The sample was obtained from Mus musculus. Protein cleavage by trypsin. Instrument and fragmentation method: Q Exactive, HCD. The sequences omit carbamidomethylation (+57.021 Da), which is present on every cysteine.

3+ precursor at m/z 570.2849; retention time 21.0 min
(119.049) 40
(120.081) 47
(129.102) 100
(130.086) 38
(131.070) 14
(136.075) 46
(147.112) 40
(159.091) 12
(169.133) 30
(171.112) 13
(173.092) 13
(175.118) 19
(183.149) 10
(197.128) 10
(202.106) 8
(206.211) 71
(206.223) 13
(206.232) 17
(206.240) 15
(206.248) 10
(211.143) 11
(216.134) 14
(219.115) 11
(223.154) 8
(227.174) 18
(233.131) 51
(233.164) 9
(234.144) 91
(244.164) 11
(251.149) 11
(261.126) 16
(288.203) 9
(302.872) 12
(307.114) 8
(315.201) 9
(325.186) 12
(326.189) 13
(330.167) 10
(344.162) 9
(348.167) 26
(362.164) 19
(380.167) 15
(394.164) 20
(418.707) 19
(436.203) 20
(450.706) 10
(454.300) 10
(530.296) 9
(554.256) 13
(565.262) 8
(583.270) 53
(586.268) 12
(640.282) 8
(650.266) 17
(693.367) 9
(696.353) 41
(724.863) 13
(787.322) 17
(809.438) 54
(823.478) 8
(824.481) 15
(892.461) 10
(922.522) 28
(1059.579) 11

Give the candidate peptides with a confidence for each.
M(+15.99)LM(+15.99)NQHILIFSDSK
Probability correct: 99%

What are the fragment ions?
120.081 is imm F | 129.102 is y1-18 | 130.086 is y1-17 | 147.112 is y1 | 197.128 is b2-64 | 216.134 is y2-18 | 223.154 is int. HI-28 | 227.174 is int. IL | 233.131 is a2 | 234.144 is y2 | 251.149 is int. HI | 261.126 is b2 | 344.162 is b3-64 | 380.167 is a3 | 394.164 is b6^2 | 436.203 is y4 | 450.706 is b7^2 | 530.296 is y9^2 | 565.262 is y5-18 | 583.270 is y5 | 650.266 is b5 | 696.353 is y6 | 724.863 is y12^2 | 787.322 is b6 | 809.438 is y7 | 922.522 is y8 | 1059.579 is y9

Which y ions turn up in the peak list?
y1, y2, y4, y5, y6, y7, y8, y9 and y12.

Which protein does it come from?
[Pyruvate dehydrogenase (acetyl-transferring)] kinase isozyme 4, mitochondrial (Pdk4, O70571), residues 171 to 184.